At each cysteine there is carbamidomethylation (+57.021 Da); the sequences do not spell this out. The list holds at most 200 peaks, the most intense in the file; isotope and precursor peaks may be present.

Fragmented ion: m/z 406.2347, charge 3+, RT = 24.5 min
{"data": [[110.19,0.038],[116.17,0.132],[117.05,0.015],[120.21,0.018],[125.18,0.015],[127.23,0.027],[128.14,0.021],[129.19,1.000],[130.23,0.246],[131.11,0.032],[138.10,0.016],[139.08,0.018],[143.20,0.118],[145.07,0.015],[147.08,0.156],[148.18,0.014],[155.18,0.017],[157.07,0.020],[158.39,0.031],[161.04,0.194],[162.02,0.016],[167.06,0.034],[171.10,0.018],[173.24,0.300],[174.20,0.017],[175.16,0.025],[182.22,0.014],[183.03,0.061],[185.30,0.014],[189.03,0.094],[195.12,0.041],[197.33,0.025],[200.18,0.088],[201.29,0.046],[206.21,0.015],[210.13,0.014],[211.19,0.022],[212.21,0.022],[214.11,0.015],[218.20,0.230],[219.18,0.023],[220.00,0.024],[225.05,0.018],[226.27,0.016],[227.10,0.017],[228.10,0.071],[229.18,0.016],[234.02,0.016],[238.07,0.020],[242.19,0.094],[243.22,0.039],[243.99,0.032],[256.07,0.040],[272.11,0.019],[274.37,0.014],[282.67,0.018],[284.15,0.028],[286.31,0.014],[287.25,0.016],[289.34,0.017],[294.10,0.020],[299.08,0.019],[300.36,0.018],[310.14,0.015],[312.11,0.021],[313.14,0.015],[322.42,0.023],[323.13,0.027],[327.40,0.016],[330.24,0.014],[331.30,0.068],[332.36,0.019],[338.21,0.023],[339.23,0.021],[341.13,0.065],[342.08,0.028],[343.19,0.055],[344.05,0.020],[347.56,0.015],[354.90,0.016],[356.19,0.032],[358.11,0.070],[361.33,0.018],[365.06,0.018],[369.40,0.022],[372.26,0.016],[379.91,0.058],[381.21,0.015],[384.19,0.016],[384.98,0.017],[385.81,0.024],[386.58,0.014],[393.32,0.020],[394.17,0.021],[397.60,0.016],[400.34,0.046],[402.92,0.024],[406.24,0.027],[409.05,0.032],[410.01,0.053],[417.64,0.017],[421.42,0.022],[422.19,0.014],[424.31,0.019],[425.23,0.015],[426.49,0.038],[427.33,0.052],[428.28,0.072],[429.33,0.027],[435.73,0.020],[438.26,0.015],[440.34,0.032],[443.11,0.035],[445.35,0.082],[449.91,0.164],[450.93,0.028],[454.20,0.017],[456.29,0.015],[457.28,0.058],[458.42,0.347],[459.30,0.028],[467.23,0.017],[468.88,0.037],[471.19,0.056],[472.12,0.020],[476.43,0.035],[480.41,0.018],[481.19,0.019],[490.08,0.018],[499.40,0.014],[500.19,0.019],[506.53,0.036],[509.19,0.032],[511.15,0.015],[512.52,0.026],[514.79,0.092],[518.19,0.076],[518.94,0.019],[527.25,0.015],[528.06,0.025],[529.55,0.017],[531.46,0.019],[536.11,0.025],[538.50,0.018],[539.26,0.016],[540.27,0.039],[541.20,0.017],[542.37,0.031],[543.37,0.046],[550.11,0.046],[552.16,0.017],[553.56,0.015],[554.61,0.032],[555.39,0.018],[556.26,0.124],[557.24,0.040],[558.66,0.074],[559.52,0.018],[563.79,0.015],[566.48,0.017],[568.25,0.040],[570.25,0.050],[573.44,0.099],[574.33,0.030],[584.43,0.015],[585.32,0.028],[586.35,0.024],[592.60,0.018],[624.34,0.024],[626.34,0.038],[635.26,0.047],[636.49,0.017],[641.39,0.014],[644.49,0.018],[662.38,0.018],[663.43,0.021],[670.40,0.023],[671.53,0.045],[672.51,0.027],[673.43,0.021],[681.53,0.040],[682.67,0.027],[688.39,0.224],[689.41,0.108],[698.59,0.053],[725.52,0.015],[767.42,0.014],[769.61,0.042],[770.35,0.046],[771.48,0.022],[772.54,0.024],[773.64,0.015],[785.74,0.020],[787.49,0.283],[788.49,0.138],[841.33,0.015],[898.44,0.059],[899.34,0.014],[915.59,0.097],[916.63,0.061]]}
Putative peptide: TSIKVDQNIAK 99%
Modifications: none | Calculated mass: 1215.6823 Da
Peak assignments: 129.19 y1-H2O, 147.08 y1, 189.03 b2, 200.18 y2-H2O, 218.20 y2, 331.30 y3, 445.35 y4, 458.42 y8²⁺, 514.79 y9²⁺, 573.44 y5, 574.33 y5 M+1, 688.39 y6, 689.41 y6 M+1, 772.54 b7, 773.64 b7 M+1, 787.49 y7, 788.49 y7 M+1, 915.59 y8, 916.63 y8 M+1

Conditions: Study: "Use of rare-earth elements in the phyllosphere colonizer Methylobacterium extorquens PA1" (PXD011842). The analysed material came from Methylorubrum extorquens PA1. Experimental condition: strain: PA1; material: bacterial cells; setting: in planta (Arabidopsis thaliana phyllosphere). Proteolysis: trypsin. Instrument: Orbitrap Fusion, HCD. Low-resolution MS/MS; allow 0.5 m/z on fragment masses.